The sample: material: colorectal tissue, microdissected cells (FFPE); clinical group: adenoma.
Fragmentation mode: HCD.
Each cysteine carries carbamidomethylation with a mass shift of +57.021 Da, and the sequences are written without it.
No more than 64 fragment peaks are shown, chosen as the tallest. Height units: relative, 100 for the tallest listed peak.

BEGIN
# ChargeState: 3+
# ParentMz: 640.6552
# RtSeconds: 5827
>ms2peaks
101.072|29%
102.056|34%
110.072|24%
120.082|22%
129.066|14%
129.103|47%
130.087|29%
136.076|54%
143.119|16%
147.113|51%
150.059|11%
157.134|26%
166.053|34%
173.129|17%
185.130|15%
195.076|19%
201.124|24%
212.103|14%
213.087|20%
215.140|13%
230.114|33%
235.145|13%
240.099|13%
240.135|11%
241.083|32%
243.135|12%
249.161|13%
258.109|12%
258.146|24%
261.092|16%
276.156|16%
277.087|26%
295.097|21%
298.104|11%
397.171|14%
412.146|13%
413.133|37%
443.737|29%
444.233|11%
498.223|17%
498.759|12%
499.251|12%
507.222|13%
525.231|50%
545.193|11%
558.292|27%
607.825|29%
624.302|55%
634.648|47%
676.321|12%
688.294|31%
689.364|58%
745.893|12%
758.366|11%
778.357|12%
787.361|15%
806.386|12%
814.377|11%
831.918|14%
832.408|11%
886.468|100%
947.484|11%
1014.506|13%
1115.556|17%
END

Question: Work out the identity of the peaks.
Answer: y7+ at 886.468, y11++ at 689.364, imm. Y at 136.076, y1+ at 147.113, b5-H2O+ at 525.231, y1-H2O+ at 129.103, p-H2O+++ at 634.648, b4-NH3+ at 413.133, imm. E at 102.056, a2+ at 230.114, b2-NH3+ at 241.083, b6-H2O+ at 688.294, y1-NH3+ at 130.087, a1+ at 101.072, y10++ at 607.825, y7++ at 443.737, y9++ at 558.292, y2-H2O+ at 258.146, int(VT) at 201.124, int(VT-CO) at 173.129, y9+ at 1115.556, y2+ at 276.156, b7-H2O+ at 787.361, y14++ at 831.918, b2-H2O+ at 240.099, b4-H2O+ at 412.146, y8+ at 1014.506, y5+ at 676.321, b2+ at 258.109, y8-H2O++ at 498.759, y8-NH3++ at 499.251, y12++ at 745.893, b13++ at 758.366, b14-NH3++ at 814.377, b3-NH3+ at 298.104

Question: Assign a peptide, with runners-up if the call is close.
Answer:
#1 QEGDIYVTQPLDREEK (0.99)

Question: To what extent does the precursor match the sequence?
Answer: Referenced to the computed m/z of 640.6497, the error is +8.6 ppm.

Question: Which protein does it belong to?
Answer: Cadherin-17 (CDH17, Q12864), residues 288 to 303.